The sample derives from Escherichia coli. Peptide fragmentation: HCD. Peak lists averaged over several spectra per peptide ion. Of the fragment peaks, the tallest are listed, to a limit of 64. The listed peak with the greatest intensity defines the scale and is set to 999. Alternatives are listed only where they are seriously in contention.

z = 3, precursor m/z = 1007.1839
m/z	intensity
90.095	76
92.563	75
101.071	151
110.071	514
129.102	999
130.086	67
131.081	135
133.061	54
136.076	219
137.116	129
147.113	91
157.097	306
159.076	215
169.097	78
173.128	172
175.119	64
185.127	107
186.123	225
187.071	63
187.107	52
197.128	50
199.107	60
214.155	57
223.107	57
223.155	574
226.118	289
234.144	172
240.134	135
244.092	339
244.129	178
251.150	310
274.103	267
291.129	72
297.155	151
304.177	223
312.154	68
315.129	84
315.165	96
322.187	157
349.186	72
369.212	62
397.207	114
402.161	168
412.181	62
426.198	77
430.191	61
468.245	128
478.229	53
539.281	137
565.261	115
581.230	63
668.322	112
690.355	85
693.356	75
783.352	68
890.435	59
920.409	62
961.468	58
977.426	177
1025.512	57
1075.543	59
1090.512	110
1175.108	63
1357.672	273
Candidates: {"GVSADQISIVSYGKEKPAVLGHDEAAYSK": "near certain, 99%"}
Calculated monoisotopic mass: 3018.5298 Da
Stretches of unproven order: G1-V2, Q6-I7, S8-V10, S11-K16, P17-V19
What each peak is: a2 129.102, imm(H) 110.071, int DQ 244.092, b2 157.097, b3-H2O 226.118, y13 1357.672, int SAD 274.103, int GK 186.123, imm(Y) 136.076, int SA 159.076, b3 244.129, y9 977.426, y2 234.144, int SADQ 402.161, imm(Q) 101.071, b4-H2O 297.155, y5 539.281, int SA-CO 131.081, y4 468.245, y3 397.207, y6 668.322, y10 1090.512, b4 315.165, y1 147.113, int ADQ 315.129, int PA 169.097, int YGK 349.186, y7 783.352, y1-NH3 130.086, y22++ 1175.108, int AD 187.071, b5-H2O 412.181, y8 920.409, b5 430.191, y3++ 199.107, y19++ 1025.512, int YGKE 478.229, int VS 187.107